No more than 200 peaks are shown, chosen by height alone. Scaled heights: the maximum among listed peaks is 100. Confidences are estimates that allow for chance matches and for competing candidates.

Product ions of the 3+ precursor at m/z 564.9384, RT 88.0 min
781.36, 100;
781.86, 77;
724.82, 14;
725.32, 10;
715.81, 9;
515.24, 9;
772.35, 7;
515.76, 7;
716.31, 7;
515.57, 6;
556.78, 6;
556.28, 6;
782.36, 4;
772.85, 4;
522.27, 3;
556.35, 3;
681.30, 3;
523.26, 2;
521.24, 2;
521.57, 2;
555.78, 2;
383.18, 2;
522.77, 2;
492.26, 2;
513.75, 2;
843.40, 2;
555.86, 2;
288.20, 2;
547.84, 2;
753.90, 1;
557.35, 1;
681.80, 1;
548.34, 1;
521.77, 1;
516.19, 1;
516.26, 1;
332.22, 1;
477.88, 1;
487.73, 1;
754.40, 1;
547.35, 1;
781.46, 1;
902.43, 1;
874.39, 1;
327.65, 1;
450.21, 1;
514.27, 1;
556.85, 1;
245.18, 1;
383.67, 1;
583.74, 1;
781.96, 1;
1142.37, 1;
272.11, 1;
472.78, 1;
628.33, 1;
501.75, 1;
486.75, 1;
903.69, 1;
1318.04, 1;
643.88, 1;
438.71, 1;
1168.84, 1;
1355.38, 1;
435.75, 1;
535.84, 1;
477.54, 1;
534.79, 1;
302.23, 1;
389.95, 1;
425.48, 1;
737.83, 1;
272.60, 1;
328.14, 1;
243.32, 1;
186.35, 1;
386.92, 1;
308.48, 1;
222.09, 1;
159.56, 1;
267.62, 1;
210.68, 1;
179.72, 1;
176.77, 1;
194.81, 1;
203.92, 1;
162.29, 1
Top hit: KELQEMDKDDESLI (confidence 0.90)
Mods: none
Monoisotopic mass: 1691.7924 Da
Matched intensity: 70%
Bond coverage: 6 of 13
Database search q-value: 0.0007
Species: Homo sapiens
Measured neutral mass: 1691.793 Da
Fragment annotation: 245.18 (y2), 332.22 (y3), 628.33 (b5), 874.39 (b7), 501.75 (b8(2+)), 681.30 (b11(2+)), 724.82 (b12(2+)), 781.36 (b13(2+)), 715.81 (b12-18(2+)), 772.35 (b13-18(2+)), 681.80 (b11(2+)+i), 716.31 (b12-18(2+)+i), 725.32 (b12(2+)+i), 772.85 (b13-18(2+)+i), 781.86 (b13(2+)+i), 782.36 (b13(2+)+2i)

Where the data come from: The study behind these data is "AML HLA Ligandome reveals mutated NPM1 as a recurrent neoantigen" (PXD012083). Sample: Homo sapiens. Recorded for this sample: material: peripheral blood mononuclear cells; clinical group: acute myeloid leukemia; extract: HLA-bound peptides (immunoprecipitation). Measurement was carried out with no protease digestion. Which fragmentation method? CID.